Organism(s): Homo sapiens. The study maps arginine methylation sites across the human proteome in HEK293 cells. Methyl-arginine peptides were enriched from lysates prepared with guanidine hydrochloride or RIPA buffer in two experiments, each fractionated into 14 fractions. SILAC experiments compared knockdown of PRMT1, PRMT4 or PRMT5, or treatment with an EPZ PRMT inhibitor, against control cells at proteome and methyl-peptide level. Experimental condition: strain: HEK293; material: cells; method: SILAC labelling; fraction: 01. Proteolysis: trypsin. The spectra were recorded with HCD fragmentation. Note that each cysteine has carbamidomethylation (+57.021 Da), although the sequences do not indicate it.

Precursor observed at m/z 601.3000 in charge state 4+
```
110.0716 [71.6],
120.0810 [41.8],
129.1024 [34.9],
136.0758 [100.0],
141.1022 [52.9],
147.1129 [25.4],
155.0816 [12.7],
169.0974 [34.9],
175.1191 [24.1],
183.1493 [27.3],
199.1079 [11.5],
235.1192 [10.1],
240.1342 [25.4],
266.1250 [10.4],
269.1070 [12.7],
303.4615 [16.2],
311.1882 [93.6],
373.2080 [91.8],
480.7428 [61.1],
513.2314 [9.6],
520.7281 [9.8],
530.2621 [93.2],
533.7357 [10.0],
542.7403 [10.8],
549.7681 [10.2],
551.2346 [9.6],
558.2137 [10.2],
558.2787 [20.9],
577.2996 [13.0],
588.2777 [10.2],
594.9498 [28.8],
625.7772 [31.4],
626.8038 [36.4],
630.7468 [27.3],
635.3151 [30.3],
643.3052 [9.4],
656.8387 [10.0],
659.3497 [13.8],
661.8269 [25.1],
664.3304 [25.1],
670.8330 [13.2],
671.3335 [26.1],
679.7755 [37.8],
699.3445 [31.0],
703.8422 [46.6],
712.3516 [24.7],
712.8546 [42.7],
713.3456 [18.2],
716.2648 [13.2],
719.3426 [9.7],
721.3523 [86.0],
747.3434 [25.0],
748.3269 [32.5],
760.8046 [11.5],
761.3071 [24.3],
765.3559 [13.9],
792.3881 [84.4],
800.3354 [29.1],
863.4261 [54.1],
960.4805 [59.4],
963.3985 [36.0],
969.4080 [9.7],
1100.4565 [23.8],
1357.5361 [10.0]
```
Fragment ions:
147.1129	y1 +K
373.2080	y3 +PE
577.2996	y5 +GF
664.3304	y6 +S
721.3523	y7 +G
792.3881	y8 +A
863.4261	y9 +A
960.4805	y10 +P
480.7428	y10^2+
266.1250	b2 +QH
765.3559	b6
558.2787	b10^2+
635.3151	b12^2+ +PG
670.8330	b13^2+ +A
129.1024	y1-18
513.2314	b4-18
747.3434	b6-18
748.3269	b6-17
549.7681	b10-17^2+
626.8038	b12-17^2+
661.8269	b13-18^2+
712.3516	b14-18^2+
141.1022	internal PA-28
155.0816	internal GP
169.0974	internal PA
199.1079	internal TP
235.1192	internal HP
240.1342	internal PAA
110.0716	H immonium
120.0810	F immonium
671.3335	b13^2+ M+1
712.8546	b14-18^2+ M+1
Top candidate: QHQHPHPPVGPGATPAAGSGFPEK isolated at M+1 [probable]
Mods: none | Bonds covered: 13 of 23 | Taxon: Homo sapiens | Observed mass: 2401.171 Da (M+1 peak) | Order taken from the database: Q1-H2, Q3-H6, P7-G10, P11-G12, G20-F21, P22-E23